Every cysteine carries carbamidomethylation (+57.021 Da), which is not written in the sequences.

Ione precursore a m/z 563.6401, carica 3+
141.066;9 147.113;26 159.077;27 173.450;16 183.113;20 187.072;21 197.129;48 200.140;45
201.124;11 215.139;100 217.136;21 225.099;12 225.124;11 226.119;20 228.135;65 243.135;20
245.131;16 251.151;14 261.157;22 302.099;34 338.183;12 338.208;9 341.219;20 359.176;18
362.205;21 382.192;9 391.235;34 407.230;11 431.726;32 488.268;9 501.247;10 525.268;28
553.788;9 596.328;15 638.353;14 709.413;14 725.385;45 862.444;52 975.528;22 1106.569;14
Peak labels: 147.113 y1, 183.113 int(SI-H2O), 200.140 int(LN-CO), 201.124 int(SI), 215.139 a2, 217.136 int(LM-CO), 225.099 int(HS), 225.124 b2-H2O, 228.135 int(LN), 243.135 b2, 245.131 int(LM), 251.151 int(IH), 261.157 y2, 338.183 int(IHS), 338.208 b3-H2O, 341.219 int(LLN), 359.176 int(NLM), 362.205 y3, 382.192 int(MIH), 431.726 y7++, 488.268 y8++, 501.247 int(HSIY), 525.268 y4, 553.788 y9++, 638.353 y5, 725.385 y6, 862.444 y7, 975.528 y8, 1106.569 y9
Best hit: ELLNLMIHSIYTNK (confidence 99%)
Modifications: none; Molecular formula: C76H125N19O22S; Calculated mass: 1687.8967 Da; Precursor mass error: +1.0 ppm; Share of listed intensity explained: 74%; Cleavages seen: 10 of 13; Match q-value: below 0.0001; Organism: Fusobacterium nucleatum; Measured neutral mass: 1687.898 Da; Order not fixed by the main ion series: E1-L2, L3-L5

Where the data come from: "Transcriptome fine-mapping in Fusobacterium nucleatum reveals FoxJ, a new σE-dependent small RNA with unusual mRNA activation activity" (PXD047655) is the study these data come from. The sample material stems from Fusobacterium nucleatum subsp. nucleatum ATCC 23726. Sample details: strain: ATCC 23726; material: cells; genome: NZ_CP028109.1. Digestion of the proteins employed trypsin. The measurements used Orbitrap Fusion as the mass spectrometer and HCD for fragmentation.